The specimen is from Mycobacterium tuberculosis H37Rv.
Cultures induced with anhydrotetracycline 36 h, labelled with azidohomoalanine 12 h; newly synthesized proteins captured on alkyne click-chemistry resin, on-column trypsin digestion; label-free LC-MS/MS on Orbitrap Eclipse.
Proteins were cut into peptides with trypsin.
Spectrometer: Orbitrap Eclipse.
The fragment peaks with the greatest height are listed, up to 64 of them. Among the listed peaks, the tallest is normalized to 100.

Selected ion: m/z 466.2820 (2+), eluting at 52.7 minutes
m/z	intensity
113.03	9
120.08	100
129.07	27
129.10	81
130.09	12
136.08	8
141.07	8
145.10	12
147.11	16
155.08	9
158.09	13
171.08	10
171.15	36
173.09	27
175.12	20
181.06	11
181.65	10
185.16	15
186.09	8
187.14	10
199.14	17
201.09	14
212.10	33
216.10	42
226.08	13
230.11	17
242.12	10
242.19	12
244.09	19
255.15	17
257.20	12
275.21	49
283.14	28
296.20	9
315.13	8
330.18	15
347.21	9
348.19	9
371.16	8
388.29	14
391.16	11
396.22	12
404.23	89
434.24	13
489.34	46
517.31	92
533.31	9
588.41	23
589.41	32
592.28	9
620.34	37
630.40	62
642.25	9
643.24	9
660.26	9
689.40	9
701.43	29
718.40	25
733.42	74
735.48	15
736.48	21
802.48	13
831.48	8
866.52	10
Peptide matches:
1) VVLSVTGTR [0.99]
Modified residues: none | Mass error: -0.4 ppm | Share of listed intensity explained: 15% | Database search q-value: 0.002 | Taxon: Mycobacterium tuberculosis | Observed mass: 930.549 Da | Order not fixed by the main ion series: T6-T8
Ion assignments: 733.42 y7+, 620.34 y6+, 171.15 a2+, 175.12 y1+, 199.14 b2+, 158.09 y1-NH3+, 434.24 y4+, 533.31 y5+
Probable second peptide in the scan: TNAENEFVTIKK (3+, m/z 465.25): 147.11 y1+, 216.10 b2+, 275.21 y2+, 388.29 y3+, 489.34 y4+, 588.41 y5+, 735.48 y6+